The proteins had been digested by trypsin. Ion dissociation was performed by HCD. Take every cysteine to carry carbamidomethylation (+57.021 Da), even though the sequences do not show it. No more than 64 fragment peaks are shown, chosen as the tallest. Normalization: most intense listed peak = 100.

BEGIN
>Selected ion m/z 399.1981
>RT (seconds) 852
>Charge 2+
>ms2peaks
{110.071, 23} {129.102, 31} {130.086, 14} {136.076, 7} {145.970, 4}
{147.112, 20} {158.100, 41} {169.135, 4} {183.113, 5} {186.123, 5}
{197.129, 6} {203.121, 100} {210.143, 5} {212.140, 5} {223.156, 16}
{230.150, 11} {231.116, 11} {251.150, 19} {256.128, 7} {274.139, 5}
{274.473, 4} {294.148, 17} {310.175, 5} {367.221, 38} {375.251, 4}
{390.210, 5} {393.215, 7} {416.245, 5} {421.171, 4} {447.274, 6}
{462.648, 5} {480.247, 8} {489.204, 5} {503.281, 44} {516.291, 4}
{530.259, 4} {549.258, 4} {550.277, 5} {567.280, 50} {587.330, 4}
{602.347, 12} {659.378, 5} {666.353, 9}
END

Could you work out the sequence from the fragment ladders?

The neutral mass of the precursor (m/z 399.1981, 2+) is 796.382 Da.

y fragments, read from the C-terminus, starting with one water and one proton (19.018):
y1 147.112: +128.094 = K
y2 294.148: +147.036 = M(+15.99)
y3 393.215: +99.067 = V
y4 480.247: +87.032 = S
y5 567.280: +87.033 = S
y6 666.353: +99.073 = V
Subtract the last y ion from the whole peptide (MH+): 131.04 = M

The peptide comes out as MVSSVM[Oxidation]K, calculated mass 796.382 Da.

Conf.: 99%
Annotation: [(147.11, "y1"), (294.15, "y2"), (393.22, "y3"), (480.25, "y4"), (567.28, "y5"), (666.35, "y6"), (231.12, "b2"), (129.10, "y1-18"), (130.09, "y1-17"), (230.15, "y2-64"), (503.28, "y5-64"), (602.35, "y6-64"), (203.12, "a2"), (256.13, "internal-VSS-18"), (274.14, "internal-VSS")]